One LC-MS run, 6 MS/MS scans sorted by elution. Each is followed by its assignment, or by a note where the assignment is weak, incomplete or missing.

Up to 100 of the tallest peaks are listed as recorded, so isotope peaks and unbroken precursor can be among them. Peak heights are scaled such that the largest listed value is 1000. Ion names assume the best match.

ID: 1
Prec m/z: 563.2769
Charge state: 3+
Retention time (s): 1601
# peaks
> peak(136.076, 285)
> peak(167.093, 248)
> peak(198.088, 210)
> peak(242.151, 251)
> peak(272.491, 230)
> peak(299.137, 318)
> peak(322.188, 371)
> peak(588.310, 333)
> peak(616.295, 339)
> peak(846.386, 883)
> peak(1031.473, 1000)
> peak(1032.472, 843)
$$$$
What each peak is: 322.188 y2, 846.386 y7, 1031.473 y9, 616.295 y11^2, 242.151 b2, 1032.472 y9+i
Plausible peptides:
1. IQSQTVGQGSDAH(+57.02)FR (0.35)
2. IQSQTVGQGSD(+57.02)AHFR (0.05)
Too few site-determining ions to place the modification firmly.

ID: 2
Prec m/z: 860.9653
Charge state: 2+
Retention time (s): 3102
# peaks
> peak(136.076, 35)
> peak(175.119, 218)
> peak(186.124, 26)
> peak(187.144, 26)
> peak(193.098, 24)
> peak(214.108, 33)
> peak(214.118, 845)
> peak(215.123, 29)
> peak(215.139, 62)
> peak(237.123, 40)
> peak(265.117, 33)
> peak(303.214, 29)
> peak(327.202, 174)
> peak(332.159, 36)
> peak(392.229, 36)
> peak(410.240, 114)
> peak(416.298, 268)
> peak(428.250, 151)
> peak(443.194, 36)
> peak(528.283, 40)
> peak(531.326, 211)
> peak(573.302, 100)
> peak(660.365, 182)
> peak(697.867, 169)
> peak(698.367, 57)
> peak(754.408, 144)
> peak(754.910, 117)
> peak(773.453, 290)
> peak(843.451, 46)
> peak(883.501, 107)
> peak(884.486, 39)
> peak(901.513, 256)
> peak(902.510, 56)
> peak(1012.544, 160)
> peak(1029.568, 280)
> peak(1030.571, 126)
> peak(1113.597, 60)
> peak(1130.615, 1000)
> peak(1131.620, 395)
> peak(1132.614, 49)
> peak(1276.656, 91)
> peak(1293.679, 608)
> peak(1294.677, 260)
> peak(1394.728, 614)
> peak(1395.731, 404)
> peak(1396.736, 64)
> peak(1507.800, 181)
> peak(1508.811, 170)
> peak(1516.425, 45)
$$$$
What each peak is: 175.119 y1, 303.214 y2, 416.298 y3, 531.326 y4, 660.365 y5, 773.453 y6, 901.513 y7, 1029.568 y8, 1130.615 y9, 1293.679 y10, 1394.728 y11, 697.867 y11^2, 1507.800 y12, 754.408 y12^2, 214.118 b2, 327.202 b3, 428.250 b4, 883.501 y7-H2O, 884.486 y7-NH3, 1012.544 y8-NH3, 1113.597 y9-NH3, 1276.656 y10-NH3, 410.240 b4-H2O, 573.302 b5-H2O, 186.124 a2, 187.144 internal-LT-CO, 215.139 internal-LT, 237.123 internal-TY-CO, 265.117 internal-TY, 136.076 imm Y, 215.123 b2+i, 698.367 y11^2+i, 754.910 y12^2+i, 902.510 y7+i, 1030.571 y8+i, 1131.620 y9+i, 1132.614 y9+2i, 1294.677 y10+i, 1395.731 y11+i, 1396.736 y11+2i, 1508.811 y12+i
Plausible peptides:
1. GK(+27.99)LTYTQQLEDLKR (0.85)
PTMs: formylation on K2 | Molecular formula: C75H125N21O25 | Precursor mass error: +0.3 ppm

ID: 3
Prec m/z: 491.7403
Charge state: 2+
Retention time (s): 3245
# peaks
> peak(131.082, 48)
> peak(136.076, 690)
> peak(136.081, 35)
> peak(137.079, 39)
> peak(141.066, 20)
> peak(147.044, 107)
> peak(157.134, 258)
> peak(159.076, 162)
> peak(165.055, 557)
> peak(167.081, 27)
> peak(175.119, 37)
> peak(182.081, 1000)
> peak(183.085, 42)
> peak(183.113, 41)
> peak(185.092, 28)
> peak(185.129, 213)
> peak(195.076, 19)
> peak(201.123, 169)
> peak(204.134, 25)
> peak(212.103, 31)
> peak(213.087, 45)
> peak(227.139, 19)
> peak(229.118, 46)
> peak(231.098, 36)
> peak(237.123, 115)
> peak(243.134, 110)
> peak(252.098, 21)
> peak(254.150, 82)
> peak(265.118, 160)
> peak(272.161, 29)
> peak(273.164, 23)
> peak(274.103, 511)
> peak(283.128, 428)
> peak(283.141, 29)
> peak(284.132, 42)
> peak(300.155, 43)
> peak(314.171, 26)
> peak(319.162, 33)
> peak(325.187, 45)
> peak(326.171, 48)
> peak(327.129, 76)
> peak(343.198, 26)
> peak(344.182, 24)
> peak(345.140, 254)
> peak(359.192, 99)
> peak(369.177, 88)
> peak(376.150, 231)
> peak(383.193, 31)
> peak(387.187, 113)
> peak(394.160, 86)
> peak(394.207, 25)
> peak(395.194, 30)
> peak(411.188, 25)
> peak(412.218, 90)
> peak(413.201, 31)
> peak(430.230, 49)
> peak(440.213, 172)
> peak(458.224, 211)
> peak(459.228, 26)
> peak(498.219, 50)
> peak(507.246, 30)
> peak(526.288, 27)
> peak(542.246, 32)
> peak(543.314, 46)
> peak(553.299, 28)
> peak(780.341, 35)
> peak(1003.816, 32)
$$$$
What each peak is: 182.081 y1, 283.128 y2, 185.129 b2, 272.161 b3, 343.198 b4, 458.224 b5, 265.118 y2-H2O, 394.160 y3-H2O, 507.246 y4-H2O, 780.341 y7-H2O, 254.150 b3-H2O, 325.187 b4-H2O, 440.213 b5-H2O, 553.299 b6-H2O, 157.134 a2, 430.230 a5, 131.082 internal-AS-CO, 141.066 internal-AS-H2O, 159.076 internal-AS, 201.123 internal-DI-CO, 213.087 internal-ET-H2O, 229.118 internal-DI, 231.098 internal-ET, 243.134 internal-IE, 274.103 internal-SAD, 300.155 internal-ADI, 326.171 internal-IET-H2O, 344.182 internal-IET, 345.140 internal-ASAD, 387.187 internal-SADI, 136.076 imm Y, 137.079 imm Y+i, 183.085 y1+i, 284.132 y2+i, 459.228 b5+i
Plausible peptides:
1. LASADIETY (0.99)
PTMs: none | Molecular formula: C43H67N9O17 | Precursor mass error: +0.6 ppm

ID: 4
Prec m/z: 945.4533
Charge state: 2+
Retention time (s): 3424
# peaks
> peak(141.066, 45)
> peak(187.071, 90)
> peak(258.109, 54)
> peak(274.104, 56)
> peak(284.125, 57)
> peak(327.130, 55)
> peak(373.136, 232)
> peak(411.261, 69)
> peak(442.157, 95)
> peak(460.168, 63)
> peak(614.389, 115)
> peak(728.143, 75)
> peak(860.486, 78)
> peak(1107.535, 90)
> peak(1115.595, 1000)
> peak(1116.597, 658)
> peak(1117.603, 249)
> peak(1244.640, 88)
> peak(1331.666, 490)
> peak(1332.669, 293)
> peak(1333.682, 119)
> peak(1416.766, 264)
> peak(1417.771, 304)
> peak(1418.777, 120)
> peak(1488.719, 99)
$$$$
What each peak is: 614.389 y6, 1115.595 y11, 1244.640 y12, 1331.666 y13, 187.071 b2, 258.109 b3, 373.136 b4, 460.168 b5, 442.157 b5-H2O, 274.104 internal-ADS, 411.261 internal-PITV, 1116.597 y11+i, 1117.603 y11+2i, 1332.669 y13+i, 1333.682 y13+2i
Plausible peptides:
1. N(+0.98)AADSVSEPSESTGPITVK (0.90)
PTMs: deamidation on N1 | Molecular formula: C78H128N20O34 | Precursor mass error: +1.0 ppm

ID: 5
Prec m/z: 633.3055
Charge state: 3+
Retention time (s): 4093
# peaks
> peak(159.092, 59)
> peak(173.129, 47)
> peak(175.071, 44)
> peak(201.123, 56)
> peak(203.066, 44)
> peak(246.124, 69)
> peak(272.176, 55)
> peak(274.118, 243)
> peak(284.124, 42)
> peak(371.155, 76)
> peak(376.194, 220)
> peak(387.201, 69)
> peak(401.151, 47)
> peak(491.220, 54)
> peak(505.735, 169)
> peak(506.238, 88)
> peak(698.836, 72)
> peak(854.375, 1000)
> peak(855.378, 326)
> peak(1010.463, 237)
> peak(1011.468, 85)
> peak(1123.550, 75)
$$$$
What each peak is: 376.194 y4, 491.220 y5, 854.375 y8, 1010.463 y9, 505.735 y9^2, 1123.550 y10, 698.836 y12^2, 203.066 b2, 284.124 b3-H2O, 371.155 b4-H2O, 175.071 a2, 173.129 internal-SL-CO, 201.123 internal-SL, 246.124 internal-SW-CO, 274.118 internal-SW, 387.201 internal-LSW, 159.092 imm W, 506.238 y9^2+i, 855.378 y8+i, 1011.468 y9+i
Plausible peptides:
1. DSVSLSWLK(+27.99)PEHDGGSR (0.40)

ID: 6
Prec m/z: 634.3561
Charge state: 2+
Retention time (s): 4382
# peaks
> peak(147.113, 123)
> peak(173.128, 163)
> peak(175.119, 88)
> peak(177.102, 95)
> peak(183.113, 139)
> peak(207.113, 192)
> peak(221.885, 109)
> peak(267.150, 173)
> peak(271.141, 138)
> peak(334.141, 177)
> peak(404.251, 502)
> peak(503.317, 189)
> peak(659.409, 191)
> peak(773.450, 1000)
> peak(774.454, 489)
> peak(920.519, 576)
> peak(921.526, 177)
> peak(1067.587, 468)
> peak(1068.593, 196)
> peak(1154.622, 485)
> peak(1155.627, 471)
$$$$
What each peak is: 147.113 y1, 404.251 y4, 503.317 y5, 659.409 y6, 773.450 y7, 920.519 y8, 1067.587 y9, 1154.622 y10, 183.113 b2-H2O, 173.128 a2, 271.141 internal-NK(+27.99), 774.454 y7+i, 921.526 y8+i, 1068.593 y9+i, 1155.627 y10+i
Plausible peptides:
1. ISFFNK(+27.99)VSGLK (0.90)
PTMs: formylation on K6 | Molecular formula: C60H94N14O16 | Precursor mass error: +0.3 ppm

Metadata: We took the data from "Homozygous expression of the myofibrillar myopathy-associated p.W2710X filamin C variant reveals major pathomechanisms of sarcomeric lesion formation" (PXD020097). The sample was taken from Mus musculus. The sample: material: soleus muscle fiber sarcoplasm, laser-microdissected; extract: tryptic digest. Protease: trypsin. The spectra were recorded on Q Exactive.